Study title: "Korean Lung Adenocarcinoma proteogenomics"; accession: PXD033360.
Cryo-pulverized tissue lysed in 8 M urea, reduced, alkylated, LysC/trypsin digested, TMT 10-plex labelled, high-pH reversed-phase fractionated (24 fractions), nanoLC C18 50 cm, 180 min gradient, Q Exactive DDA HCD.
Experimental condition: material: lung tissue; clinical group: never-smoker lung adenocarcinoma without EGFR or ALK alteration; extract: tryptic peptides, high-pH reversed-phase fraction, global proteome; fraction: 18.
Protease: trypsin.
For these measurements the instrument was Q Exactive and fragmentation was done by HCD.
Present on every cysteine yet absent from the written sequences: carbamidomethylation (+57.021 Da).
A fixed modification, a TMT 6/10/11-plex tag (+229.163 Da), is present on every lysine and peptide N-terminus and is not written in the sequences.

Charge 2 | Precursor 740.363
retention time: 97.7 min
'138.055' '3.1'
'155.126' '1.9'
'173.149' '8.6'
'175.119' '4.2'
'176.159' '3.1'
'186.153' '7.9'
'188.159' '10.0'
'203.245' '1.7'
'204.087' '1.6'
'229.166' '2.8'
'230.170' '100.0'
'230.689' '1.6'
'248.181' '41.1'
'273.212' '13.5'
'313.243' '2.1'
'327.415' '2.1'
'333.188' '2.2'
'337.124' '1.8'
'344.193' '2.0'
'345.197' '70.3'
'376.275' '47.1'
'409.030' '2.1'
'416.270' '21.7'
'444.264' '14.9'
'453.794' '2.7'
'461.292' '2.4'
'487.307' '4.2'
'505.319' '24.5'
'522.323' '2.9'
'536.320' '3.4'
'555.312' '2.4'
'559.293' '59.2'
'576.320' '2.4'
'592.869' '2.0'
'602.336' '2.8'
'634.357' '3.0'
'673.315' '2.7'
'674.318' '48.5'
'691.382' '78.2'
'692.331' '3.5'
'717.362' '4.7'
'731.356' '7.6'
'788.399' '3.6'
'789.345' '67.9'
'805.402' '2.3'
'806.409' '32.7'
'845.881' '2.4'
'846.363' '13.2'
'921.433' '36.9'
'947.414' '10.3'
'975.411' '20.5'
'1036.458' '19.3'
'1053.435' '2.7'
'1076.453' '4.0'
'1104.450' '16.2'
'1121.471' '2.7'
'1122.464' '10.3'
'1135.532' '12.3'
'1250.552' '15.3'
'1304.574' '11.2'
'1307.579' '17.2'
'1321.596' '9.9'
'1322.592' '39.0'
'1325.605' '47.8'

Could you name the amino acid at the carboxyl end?
It is lysine (K).

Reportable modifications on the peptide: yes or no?
None to report.

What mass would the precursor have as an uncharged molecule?
Neutral mass: 1478.711 Da; formula: (m/z − 1.00728) × 2.

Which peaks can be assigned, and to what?
230.17 whole tag, 691.38 y4, 345.20 b1, 789.35 b5, 559.29 b3, 674.32 b4, 376.28 y1, 921.43 y6, 806.41 y5, 505.32 y2, 416.27 a2, 975.41 b7, 1036.46 y7, 1104.45 b8, 444.26 b2, 846.36 b6, 1135.53 y8, 947.41 a7, 731.36 p-H2O++, 487.31 y2-H2O, 1076.45 a8, 788.40 y5-H2O, 634.36 y3

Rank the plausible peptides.
DVDDDGEEK
Estimated probability: 99%

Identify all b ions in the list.
b1, b2, b3, b4, b5, b6, b7 and b8.

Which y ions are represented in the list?
y1, y2, y3, y4, y5, y6, y7 and y8.

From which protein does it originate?
ATP-binding cassette sub-family F member 1 (ABCF1, Q8NE71), residues 87 to 95.

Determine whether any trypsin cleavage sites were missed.
No missed sites.